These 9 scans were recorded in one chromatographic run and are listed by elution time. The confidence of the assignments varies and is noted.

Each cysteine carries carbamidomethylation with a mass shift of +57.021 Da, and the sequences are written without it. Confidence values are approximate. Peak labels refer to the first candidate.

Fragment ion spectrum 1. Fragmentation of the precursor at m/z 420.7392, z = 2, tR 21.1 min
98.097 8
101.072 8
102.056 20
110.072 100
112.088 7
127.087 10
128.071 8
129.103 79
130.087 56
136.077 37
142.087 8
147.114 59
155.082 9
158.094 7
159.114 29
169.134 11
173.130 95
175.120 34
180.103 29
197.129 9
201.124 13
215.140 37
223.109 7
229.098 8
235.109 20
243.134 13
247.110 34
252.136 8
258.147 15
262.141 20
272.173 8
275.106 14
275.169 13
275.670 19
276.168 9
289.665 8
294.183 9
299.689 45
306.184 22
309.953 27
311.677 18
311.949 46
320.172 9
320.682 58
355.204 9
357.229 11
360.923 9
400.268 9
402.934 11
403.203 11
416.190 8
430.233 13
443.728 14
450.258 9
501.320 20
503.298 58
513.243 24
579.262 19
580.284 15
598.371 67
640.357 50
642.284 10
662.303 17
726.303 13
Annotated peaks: 175.120 = y1 | 503.298 = y4 | 640.357 = y5 | 320.682 = y5++ | 201.124 = b2 | 158.094 = y1-NH3 | 311.677 = y5-H2O++ | 320.172 = b3-H2O | 173.130 = a2 | 101.072 = imm(Q) | 110.072 = imm(H) | 112.088 = imm(R-NH3)
Sequences that fit:
1) SIHSQLR - 80%
Measured neutral mass: 839.464 Da

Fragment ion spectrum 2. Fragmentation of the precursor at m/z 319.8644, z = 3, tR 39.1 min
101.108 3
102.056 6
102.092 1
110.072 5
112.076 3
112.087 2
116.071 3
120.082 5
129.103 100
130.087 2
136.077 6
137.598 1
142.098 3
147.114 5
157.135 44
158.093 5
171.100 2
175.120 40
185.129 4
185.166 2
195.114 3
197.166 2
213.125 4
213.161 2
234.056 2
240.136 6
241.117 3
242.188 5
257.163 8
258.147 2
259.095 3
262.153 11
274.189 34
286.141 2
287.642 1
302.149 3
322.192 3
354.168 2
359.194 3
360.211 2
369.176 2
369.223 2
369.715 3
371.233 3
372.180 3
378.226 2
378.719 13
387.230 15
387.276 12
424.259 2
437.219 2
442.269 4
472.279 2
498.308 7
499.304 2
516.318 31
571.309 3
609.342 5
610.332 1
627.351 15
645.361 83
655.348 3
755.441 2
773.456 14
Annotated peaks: 175.120 = y1 | 274.189 = y2 | 137.598 = y2++ | 387.276 = y3 | 516.318 = y4 | 645.361 = y5 | 773.456 = y6 | 387.230 = y6++ | 185.129 = b2 | 442.269 = b4 | 571.309 = b5 | 158.093 = y1-NH3 | 257.163 = y2-NH3 | 498.308 = y4-H2O | 627.351 = y5-H2O | 755.441 = y6-H2O | 378.226 = y6-H2O++ | 378.719 = y6-NH3++ | 424.259 = b4-H2O | 213.125 = b4-NH3++ | 157.135 = a2 | 185.166 = int LV-CO | 213.161 = int LV | 240.136 = int KE-H2O | 242.188 = int IK | 258.147 = int KE | 259.095 = int EE | 354.168 = int EEL-H2O | 371.233 = int IKE | 372.180 = int EEL | 101.108 = imm(K) | 102.056 = imm(E) | 112.087 = imm(R-NH3)
Sequences that fit:
1) AIKEELVR - 99%
Mods: none; Chemical formula: C42H76N12O13; Precursor error: +6.1 ppm; Measured neutral mass: 956.571 Da

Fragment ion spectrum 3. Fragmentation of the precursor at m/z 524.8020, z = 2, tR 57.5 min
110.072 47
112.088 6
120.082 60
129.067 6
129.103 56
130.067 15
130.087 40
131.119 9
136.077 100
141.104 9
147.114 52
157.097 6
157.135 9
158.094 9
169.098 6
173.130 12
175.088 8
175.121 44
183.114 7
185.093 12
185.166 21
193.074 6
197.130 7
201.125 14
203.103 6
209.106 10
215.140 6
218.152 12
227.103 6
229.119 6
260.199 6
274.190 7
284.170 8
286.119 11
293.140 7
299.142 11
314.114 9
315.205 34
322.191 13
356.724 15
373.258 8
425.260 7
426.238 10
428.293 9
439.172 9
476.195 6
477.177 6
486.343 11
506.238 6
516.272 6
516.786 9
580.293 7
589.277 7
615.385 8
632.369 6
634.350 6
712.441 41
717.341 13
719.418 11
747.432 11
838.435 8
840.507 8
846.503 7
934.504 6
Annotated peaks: 147.114 = y1 | 260.199 = y2 | 634.350 = y6 | 747.432 = y7 | 846.503 = y8 | 203.103 = b2 | 129.103 = y1-H2O | 130.087 = y1-NH3 | 185.093 = b2-H2O
Sequences that fit:
1) TTVIDTASIK - 90%
Mods: none; Chemical formula: C45H81N11O17; Precursor error: +7.9 ppm; From protein: Muscle LIM protein (692826, Q2F677); Measured neutral mass: 1047.589 Da

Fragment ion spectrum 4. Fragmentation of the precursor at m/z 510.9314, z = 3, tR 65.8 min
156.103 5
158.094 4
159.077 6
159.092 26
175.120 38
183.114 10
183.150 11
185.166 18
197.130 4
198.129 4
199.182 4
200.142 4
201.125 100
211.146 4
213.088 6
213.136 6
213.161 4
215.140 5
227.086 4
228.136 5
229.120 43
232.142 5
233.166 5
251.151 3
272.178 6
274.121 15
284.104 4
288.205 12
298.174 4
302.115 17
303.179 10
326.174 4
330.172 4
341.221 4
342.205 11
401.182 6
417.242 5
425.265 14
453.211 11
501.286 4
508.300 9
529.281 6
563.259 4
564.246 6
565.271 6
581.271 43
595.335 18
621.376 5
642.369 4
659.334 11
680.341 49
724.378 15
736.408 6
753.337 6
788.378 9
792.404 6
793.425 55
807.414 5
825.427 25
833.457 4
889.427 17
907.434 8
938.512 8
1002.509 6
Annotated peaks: 175.120 = y1 | 288.205 = y2 | 425.265 = y3 | 213.136 = y3++ | 659.334 = y5 | 330.172 = y5++ | 788.378 = y6 | 889.427 = y7 | 1002.509 = y8 | 529.281 = b4 | 642.369 = b5 | 158.094 = y1-NH3 | 508.300 = y4-CH4SO | 595.335 = y5-CH4SO | 298.174 = y5-CH4SO++ | 724.378 = y6-CH4SO | 825.427 = y7-CH4SO | 938.512 = y8-CH4SO | 211.146 = b2-NH3 | 326.174 = b3-NH3 | 501.286 = a4 | 401.182 = int VDW | 159.092 = imm(W)
Sequences that fit:
1) KVDWLTESM(+15.99)HLR - 99%
Mods: oxidation on M9; Chemical formula: C67H107N19O20S; Precursor error: +4.1 ppm; From protein: Eukaryotic initiation factor 4A (692781, Q1HPW2); Measured neutral mass: 1529.772 Da

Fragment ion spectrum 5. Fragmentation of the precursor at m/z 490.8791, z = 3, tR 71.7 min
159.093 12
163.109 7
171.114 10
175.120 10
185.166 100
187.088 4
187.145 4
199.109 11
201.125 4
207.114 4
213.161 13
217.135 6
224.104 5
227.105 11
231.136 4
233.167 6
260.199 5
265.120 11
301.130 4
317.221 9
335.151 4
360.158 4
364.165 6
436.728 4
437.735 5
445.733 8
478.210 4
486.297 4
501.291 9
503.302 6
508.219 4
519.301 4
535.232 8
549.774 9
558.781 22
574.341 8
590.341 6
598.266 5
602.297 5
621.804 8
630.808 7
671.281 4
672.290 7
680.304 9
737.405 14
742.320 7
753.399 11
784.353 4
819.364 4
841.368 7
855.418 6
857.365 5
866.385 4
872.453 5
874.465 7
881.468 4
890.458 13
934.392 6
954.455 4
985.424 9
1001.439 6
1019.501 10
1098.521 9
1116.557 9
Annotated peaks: 175.120 = y1 | 335.151 = y2 | 535.232 = y4 | 672.290 = y5 | 819.364 = y6 | 934.392 = y7 | 265.120 = a2
Sequences that fit:
1) YEPFDFHAECR - 90%
Mods: only the fixed ones; Chemical formula: C66H87N17O20S; Precursor error: +8.2 ppm; From protein: Phosphatidylinositol-3-phosphatase SAC1 (A0A8R2R6M3); Measured neutral mass: 1469.615 Da

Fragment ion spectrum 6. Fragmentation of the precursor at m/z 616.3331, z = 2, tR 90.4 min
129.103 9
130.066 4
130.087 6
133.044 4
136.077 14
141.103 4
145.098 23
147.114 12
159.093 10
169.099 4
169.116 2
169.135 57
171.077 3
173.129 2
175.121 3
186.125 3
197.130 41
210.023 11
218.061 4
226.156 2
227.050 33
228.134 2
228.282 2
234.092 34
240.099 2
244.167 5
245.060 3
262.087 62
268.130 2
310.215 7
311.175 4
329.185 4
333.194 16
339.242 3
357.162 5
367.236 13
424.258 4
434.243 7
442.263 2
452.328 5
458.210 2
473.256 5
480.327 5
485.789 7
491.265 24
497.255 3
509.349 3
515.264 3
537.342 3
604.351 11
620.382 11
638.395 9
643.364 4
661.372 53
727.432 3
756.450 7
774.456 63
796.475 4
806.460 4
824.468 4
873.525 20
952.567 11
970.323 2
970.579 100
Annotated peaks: 147.114 = y1 | 333.194 = y2 | 434.243 = y3 | 491.265 = y4 | 604.351 = y5 | 661.372 = y6 | 774.456 = y7 | 873.525 = y8 | 970.579 = y9 | 485.789 = y9++ | 262.087 = b2 | 458.210 = b4 | 129.103 = y1-H2O | 130.087 = y1-NH3 | 473.256 = y4-H2O | 643.364 = y6-H2O | 756.450 = y7-H2O | 952.567 = y9-H2O | 234.092 = a2 | 169.135 = int PV-CO | 197.130 = int PV | 228.134 = int GLG | 310.215 = int PVI | 329.185 = int GLGT | 357.162 = int CPV | 367.236 = int PVIG | 537.342 = int PVIGLG | 133.044 = imm(C(cam)) | 159.093 = imm(W)
Sequences that fit:
1) TCPVIGLGTWK - 99%
Mods: only the fixed ones; Chemical formula: C56H90N14O15S; Precursor error: +7.0 ppm; Measured neutral mass: 1230.652 Da

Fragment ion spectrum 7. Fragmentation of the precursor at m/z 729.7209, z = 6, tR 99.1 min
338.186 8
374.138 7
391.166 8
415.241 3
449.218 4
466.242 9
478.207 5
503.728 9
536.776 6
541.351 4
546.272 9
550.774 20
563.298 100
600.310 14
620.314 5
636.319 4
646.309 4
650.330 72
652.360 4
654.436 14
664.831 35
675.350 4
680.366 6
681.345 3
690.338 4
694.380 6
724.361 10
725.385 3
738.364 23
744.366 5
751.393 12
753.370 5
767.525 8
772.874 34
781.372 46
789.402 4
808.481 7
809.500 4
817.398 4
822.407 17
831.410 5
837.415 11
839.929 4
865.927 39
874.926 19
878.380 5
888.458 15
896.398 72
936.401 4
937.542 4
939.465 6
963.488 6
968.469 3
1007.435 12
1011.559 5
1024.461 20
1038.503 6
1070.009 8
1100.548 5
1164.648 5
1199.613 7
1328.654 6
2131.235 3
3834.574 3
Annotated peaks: 808.481 = y8 | 675.350 = y13++ | 789.402 = y15++ | 839.929 = y16++ | 888.458 = y17++ | 968.469 = y18++ | 541.351 = b5 | 654.436 = b6 | 767.525 = b7 | 1011.559 = b18++ | 1100.548 = b30+++ | 831.410 = y16-NH3++
Sequences that fit:
1) RAIISLLQNEQKPSTQVDVFGICPTEVSTSHEGGAVIVHR - 90%
Mods: only the fixed ones; Chemical formula: C189H310N56O61S; Precursor error: +5.0 ppm; Measured neutral mass: 4372.282 Da

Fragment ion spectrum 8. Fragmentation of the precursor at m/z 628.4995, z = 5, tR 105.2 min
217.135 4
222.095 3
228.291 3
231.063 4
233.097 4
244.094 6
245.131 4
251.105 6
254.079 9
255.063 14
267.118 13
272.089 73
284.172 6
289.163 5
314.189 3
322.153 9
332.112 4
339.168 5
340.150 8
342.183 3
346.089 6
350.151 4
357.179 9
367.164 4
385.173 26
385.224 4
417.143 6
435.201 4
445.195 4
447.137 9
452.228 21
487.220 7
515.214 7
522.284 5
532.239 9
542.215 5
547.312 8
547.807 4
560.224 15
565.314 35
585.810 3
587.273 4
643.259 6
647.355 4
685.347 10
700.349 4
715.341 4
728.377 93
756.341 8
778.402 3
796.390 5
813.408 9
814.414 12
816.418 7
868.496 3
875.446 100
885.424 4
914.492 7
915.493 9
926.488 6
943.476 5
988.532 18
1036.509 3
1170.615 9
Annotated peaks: 284.172 = y2 | 385.224 = y3 | 522.284 = y4 | 685.347 = y5 | 813.408 = y6 | 926.488 = y7 | 1170.615 = y9 | 585.810 = y9++ | 778.402 = y12++ | 445.195 = b4 | 560.224 = b5 | 796.390 = y6-NH3 | 542.215 = b5-H2O | 756.341 = b7-H2O
Sequences that fit:
1) ITDDDLTMYWDDVKEQPFLQYHTHK - 90%
Mods: none; Chemical formula: C142H204N34O45S; Precursor error: +5.4 ppm; Measured neutral mass: 3137.461 Da

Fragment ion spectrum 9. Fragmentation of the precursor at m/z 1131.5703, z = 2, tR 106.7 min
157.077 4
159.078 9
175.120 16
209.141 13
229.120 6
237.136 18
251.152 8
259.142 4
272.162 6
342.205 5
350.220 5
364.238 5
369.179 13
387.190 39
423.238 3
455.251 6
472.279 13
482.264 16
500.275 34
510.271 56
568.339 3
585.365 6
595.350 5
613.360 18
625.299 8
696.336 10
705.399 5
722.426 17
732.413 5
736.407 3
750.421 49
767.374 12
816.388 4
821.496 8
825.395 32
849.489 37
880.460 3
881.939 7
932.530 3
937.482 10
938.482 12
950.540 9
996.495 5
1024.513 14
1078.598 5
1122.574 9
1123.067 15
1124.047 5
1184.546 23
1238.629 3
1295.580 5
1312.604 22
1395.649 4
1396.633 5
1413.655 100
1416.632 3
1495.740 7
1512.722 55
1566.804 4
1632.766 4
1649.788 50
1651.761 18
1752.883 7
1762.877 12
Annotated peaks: 175.120 = y1 | 423.238 = y3 | 510.271 = y4 | 625.299 = y5 | 696.336 = y6 | 767.374 = y7 | 880.460 = y8 | 937.482 = y9 | 1024.513 = y10 | 1184.546 = y11 | 1312.604 = y12 | 1413.655 = y13 | 1512.722 = y14 | 1649.788 = y15 | 825.395 = y15++ | 1762.877 = y16 | 881.939 = y16++ | 938.482 = y17++ | 159.078 = b2 | 272.162 = b3 | 387.190 = b4 | 500.275 = b5 | 613.360 = b6 | 750.421 = b7 | 849.489 = b8 | 950.540 = b9 | 1078.598 = b10 | 1238.629 = b11 | 1566.804 = b15 | 1752.883 = b17 | 259.142 = y2-NH3 | 1295.580 = y12-NH3 | 1395.649 = y13-H2O | 1396.633 = y13-NH3 | 1632.766 = y15-NH3 | 816.388 = y15-H2O++ | 369.179 = b4-H2O | 482.264 = b5-H2O | 595.350 = b6-H2O | 732.413 = b7-H2O | 932.530 = b9-H2O | 472.279 = a5 | 585.365 = a6 | 722.426 = a7 | 821.496 = a8 | 1122.574 = p-H2O++ | 1123.067 = p-NH3++ | 209.141 = int HV-CO | 229.120 = int LD | 237.136 = int HV | 251.152 = int LH | 342.205 = int LDL | 350.220 = int LHV | 364.238 = int LLH
Sequences that fit:
1) SALDLLHVTQCSGLAADSFTR - 99%
Mods: only the fixed ones; Chemical formula: C96H156N28O33S; Precursor error: +6.6 ppm; Measured neutral mass: 2261.126 Da

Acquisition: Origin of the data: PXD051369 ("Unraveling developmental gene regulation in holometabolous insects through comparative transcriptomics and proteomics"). This sample is of Bombyx mori origin. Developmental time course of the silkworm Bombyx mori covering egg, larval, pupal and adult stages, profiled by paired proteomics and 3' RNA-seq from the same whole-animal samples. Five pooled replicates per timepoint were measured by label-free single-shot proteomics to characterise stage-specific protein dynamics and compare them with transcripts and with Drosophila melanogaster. Experimental condition: material: whole animal; time: egg, freshly laid (white); stage: egg. Proteins were proteolysed with trypsin. For these measurements the instrument was Orbitrap Exploris 480 and fragmentation was done by HCD.